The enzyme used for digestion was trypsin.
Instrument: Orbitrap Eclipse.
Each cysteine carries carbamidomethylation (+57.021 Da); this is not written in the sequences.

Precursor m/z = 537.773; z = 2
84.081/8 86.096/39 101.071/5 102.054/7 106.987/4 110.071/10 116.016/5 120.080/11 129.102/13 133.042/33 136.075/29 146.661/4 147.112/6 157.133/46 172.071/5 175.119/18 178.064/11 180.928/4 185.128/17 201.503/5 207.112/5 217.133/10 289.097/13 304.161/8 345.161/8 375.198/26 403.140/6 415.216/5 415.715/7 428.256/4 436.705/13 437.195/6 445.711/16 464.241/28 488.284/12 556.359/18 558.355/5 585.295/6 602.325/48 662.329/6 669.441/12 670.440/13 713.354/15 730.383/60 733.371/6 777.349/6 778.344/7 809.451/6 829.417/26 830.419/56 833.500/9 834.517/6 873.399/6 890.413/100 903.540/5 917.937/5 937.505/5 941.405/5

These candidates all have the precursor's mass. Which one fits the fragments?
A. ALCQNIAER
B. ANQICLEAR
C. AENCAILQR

A, that is, ALCQNIAER. b and y ions matched to peaks: 10 for A, 3 for B and 1 for C.

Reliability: secure, 99%
Assigned peaks:
  890.41 y7
  730.38 y6
  602.33 y5
  157.13 a2
  86.10 Imm-L/I
  133.04 Imm-C(cam)
  375.20 y3
  175.12 y1
  185.13 b2
  445.71 y7++
  713.35 y6-NH3
  289.10 internal-CQ
  436.71 y7-H2O++
  488.28 y4
  345.16 b3
  304.16 y2
  102.05 Imm-E
  585.30 y5-NH3
  437.20 y7-NH3++
  403.14 internal-CQN
  101.07 Imm-Q
Looks chimeric with: M(ox)KETAEAYIGRPVK/3 at m/z 536.95, with y1 147.11, y5 556.36, y6 669.44, b7 777.35, y8 903.54